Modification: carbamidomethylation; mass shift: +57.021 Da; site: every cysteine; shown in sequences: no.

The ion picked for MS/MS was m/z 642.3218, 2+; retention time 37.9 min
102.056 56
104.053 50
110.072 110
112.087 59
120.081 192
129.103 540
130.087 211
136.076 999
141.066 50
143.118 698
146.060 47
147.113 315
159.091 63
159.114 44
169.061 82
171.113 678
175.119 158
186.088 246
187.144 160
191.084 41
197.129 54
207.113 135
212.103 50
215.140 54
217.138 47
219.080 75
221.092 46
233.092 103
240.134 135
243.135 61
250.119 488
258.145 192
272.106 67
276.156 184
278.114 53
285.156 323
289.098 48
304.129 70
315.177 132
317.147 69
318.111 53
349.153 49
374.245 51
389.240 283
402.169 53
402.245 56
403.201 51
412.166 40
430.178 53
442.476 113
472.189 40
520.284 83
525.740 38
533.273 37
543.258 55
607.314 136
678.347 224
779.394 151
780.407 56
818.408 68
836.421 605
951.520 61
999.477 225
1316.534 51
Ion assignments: 147.113: y1, 276.156: y2, 389.240: y3, 520.284: y4, 607.314: y5, 678.347: y6, 779.394: y7, 836.421: y8, 999.477: y9, 171.113: b2, 285.156: b3, 129.103: y1-H2O, 130.087: y1-NH3, 258.145: y2-H2O, 818.408: y8-H2O, 143.118: a2, 186.088: int AN, 191.084: int SM-CO, 215.140: int LE-CO, 219.080: int SM, 221.092: int YG, 243.135: int LE, 250.119: int NY-CO, 278.114: int NY, 317.147: int GTAS, 349.153: int ANY, 403.201: int ASML, 102.056: immonium E, 104.053: immonium M, 136.076: immonium Y
Rank 1: VANYGTASMLEK 0.99
Theoretical neutral mass: 1282.6227 Da | Explained intensity: 74% | Backbone bonds with an ion: 10 of 11 | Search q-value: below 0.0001

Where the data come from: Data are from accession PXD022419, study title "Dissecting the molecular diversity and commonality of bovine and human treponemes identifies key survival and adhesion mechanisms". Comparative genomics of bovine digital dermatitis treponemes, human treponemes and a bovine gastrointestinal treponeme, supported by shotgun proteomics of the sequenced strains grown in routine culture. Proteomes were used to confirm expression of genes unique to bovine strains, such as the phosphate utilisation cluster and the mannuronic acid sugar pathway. Conditions of this sample: material: cell pellet. Protease for the digest: trypsin. Spectrometer: Q Exactive.